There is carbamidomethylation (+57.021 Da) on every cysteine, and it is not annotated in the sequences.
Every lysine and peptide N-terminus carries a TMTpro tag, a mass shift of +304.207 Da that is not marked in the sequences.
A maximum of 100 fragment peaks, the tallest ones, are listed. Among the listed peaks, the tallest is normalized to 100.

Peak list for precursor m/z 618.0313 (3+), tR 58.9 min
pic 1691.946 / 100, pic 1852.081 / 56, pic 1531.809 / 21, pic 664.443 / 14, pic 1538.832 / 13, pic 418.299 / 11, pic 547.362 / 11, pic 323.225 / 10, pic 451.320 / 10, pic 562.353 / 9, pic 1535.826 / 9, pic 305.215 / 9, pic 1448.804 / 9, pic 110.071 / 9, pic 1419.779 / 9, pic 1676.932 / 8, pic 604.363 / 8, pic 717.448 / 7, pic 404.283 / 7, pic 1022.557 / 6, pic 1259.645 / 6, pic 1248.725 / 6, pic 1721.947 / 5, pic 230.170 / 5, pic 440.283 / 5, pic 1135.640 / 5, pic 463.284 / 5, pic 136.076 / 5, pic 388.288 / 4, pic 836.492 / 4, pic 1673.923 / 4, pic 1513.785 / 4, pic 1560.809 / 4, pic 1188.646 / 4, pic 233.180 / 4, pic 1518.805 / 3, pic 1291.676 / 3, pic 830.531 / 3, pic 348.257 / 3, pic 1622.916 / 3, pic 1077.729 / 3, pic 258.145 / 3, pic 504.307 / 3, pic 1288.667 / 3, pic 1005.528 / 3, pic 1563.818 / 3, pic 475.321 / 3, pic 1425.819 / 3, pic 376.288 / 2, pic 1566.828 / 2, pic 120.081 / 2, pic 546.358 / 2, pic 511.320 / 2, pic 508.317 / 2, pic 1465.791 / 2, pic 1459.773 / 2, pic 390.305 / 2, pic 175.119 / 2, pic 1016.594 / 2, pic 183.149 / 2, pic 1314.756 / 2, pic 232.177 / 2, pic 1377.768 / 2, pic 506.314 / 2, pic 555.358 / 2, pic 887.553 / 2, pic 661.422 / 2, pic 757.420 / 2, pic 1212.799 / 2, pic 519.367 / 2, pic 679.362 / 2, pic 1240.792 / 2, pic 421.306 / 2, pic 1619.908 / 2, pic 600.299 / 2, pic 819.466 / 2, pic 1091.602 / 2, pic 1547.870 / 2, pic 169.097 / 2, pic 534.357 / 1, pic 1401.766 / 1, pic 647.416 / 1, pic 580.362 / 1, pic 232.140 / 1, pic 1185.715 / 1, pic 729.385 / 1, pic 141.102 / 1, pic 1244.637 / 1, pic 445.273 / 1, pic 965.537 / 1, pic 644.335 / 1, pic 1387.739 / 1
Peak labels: cleaved tag (305.215), a(1) (376.288), b(1) (404.283), y(1) (451.320), b(2) (475.321), b(3) (604.363), y(3)-NH3 (647.416), y(3) (664.443), b(4) (717.448), y(5)-NH3 (819.466), b(5) (830.531), y(5) (836.492), b(6) (887.553), y(6) (965.537), y(7)-NH3 (1005.528), b(7) (1016.594), y(7) (1022.557), y(8) (1135.640), b(9) (1188.646), y(9) (1248.725), y(10) (1377.768), b(11) (1401.766), y(11) (1448.804), prec (1852.081)
Plausible peptides:
- VAELLGEGDGRK: secure
Molecular formula: C68[13C]14H140N18[15N]4O25 | Error: +0.5 ppm | Matched intensity: 32% | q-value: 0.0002 | Measured neutral mass: 1851.072 Da | Order not fixed by the main ion series: G8-D9, G10-R11

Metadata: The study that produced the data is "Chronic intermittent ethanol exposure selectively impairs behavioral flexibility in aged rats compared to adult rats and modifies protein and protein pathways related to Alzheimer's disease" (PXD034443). The sample is from Rattus norvegicus. Recorded for this sample: material: hippocampus; time: aged (70 weeks old at start); tmt mix: ethanol gavage and water gavage rats; fraction: 4. Proteolysis was carried out with trypsin. MS used: Q Exactive HF.